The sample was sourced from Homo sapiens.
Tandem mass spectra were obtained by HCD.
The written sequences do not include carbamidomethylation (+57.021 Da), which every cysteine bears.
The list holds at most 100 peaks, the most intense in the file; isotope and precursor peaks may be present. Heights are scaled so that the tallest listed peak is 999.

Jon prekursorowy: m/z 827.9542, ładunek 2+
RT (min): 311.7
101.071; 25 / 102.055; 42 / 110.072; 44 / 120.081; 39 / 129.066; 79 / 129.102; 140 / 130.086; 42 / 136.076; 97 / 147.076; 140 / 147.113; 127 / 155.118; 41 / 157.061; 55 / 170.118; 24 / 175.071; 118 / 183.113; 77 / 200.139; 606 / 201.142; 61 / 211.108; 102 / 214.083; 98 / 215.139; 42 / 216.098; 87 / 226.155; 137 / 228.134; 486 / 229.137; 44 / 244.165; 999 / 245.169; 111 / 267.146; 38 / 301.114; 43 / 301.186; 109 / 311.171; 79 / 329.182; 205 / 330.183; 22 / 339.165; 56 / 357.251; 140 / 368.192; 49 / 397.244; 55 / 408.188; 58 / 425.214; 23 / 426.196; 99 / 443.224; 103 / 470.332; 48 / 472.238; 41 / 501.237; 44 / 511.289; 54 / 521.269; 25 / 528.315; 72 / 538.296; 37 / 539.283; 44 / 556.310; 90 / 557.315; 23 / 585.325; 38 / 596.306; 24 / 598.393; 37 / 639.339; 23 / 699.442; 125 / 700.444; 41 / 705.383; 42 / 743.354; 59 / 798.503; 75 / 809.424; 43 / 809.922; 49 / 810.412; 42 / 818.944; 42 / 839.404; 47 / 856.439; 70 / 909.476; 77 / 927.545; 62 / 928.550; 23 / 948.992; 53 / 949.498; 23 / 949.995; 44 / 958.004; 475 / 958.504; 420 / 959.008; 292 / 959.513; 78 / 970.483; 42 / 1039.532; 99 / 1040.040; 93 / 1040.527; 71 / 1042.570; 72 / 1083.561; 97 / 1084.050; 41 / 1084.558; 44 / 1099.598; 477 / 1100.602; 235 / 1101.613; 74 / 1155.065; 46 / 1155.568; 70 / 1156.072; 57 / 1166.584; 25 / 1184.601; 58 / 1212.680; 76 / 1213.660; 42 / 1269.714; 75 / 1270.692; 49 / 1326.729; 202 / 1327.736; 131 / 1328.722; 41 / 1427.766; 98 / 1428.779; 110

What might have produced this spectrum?
- NLTGGIGDEVTQLIPK (near certain)

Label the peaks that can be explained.
101.071: imm(Q) | 102.055: imm(E) | 129.102: y1-H2O | 130.086: y1-NH3 | 147.113: y1 | 200.139: a2 | 201.142: a2 M+1 | 211.108: b2-NH3 | 215.139: int. LT | 216.098: int. TGG | 226.155: y2-H2O | 228.134: b2 | 229.137: b2 M+1 | 244.165: y2 | 245.169: y2 M+1 | 301.186: a3 | 311.171: b3-H2O | 329.182: b3 | 330.183: b3 M+1 | 357.251: y3 | 368.192: b4-H2O | 425.214: b5-H2O | 426.196: b5-NH3 | 443.224: b5 | 470.332: y4 | 528.315: a6 | 538.296: b6-H2O | 539.283: b6-NH3 | 556.310: b6 | 557.315: b6 M+1 | 596.306: b7-NH3 | 598.393: y5 | 699.442: y6 | 700.444: y6 M+1 | 705.383: y14-H2O++ | 798.503: y7 | 818.944: parent-H2O++ | 927.545: y8 | 928.550: y8 M+1 | 1042.570: y9 | 1099.598: y10 | 1100.602: y10 M+1 | 1101.613: y10 M+2 | 1212.680: y11 | 1269.714: y12 | 1326.729: y13 | 1327.736: y13 M+1 | 1427.766: y14 | 1428.779: y14 M+1

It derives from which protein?
Target of rapamycin complex subunit LST8 (MLST8, Q9BVC4), residues 198 to 213.

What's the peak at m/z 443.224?
m/z 443.224 is assigned as b5, that is, the first 5 residues (NLTGG), charge 1+.